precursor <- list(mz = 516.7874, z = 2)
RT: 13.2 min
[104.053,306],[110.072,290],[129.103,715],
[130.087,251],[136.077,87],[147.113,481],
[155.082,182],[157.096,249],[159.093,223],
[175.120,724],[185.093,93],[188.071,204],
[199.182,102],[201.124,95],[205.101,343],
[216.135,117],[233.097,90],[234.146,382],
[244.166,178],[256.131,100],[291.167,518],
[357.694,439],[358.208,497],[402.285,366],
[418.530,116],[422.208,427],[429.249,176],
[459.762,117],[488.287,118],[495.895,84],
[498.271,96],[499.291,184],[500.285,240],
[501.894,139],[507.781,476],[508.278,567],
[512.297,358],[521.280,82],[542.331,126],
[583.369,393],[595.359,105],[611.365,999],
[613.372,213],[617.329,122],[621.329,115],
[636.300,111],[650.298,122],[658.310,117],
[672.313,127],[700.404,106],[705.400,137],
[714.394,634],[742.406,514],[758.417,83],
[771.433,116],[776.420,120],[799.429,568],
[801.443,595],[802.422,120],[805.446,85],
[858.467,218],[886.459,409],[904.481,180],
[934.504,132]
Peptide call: RGGLGAVMGSK (99%)
Modifications: none | Molecular formula: C42H77N15O13S | Theoretical neutral mass: 1031.5546 Da | Mass error: +5.5 ppm
Peak annotations:
611.365	b7
129.103	y1-H2O
799.429	b9
508.278	prec-NH3^2+
291.167	y3
742.406	b8
147.113	y1
507.781	prec-H2O^2+
422.208	y4
886.459	b10
583.369	a7
234.146	y2
512.297	b6
104.053	Imm-M
130.087	y1-NH3
858.467	a10
802.422	y9-NH3
216.135	y2-H2O
771.433	a9
521.280	y5

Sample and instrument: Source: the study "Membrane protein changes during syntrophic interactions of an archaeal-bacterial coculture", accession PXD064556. Species in the dataset: Nitratidesulfovibrio vulgaris str. Hildenborough and Methanococcus maripaludis S2. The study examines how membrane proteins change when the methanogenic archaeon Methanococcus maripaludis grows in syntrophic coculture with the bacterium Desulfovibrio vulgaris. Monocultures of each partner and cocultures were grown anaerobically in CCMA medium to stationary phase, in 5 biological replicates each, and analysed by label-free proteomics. Proteins were cut into peptides with trypsin. MS/MS on Orbitrap Exploris 480, fragmentation by HCD.